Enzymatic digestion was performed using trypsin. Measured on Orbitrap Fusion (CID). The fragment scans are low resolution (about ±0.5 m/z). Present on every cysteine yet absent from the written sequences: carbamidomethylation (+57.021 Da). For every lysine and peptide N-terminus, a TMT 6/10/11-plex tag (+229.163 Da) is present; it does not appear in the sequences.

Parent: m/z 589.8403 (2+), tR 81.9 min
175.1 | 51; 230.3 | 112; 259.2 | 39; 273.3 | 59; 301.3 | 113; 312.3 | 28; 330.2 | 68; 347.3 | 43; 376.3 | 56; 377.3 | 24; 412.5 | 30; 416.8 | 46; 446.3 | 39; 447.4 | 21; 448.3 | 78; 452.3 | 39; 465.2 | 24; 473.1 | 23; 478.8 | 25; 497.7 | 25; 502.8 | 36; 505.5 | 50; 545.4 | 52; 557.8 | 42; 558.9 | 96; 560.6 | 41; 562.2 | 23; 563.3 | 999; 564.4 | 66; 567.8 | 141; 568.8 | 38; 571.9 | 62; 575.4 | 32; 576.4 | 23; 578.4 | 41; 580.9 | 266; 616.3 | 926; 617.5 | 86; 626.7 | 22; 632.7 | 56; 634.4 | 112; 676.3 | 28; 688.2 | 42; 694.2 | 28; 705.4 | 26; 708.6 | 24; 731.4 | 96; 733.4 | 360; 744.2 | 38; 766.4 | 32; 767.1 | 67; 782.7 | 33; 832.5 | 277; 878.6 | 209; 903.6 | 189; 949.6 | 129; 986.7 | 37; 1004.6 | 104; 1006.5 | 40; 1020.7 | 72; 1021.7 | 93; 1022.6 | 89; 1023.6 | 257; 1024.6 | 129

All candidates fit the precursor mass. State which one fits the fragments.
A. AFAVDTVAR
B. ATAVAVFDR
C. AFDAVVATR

C, sequence AFDAVVATR. How many b and y ions match? 9 for A, 6 for B and 16 for C.

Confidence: 99%
Fragment matches:
| m/z | ion |
|---|---|
| 175.1 | y1 |
| 347.3 | y3 |
| 446.3 | y4 |
| 616.3 | y6 |
| 731.4 | y7 |
| 878.6 | y8 |
| 301.3 | b1 |
| 448.3 | b2 |
| 563.3 | b3 |
| 634.4 | b4 |
| 733.4 | b5 |
| 832.5 | b6 |
| 903.6 | b7 |
| 1004.6 | b8 |
| 259.2 | y2-17 |
| 330.2 | y3-17 |
| 986.7 | b8-18 |
| 580.9 | p-18^2 |
| 564.4 | b3+i |
| 617.5 | y6+i |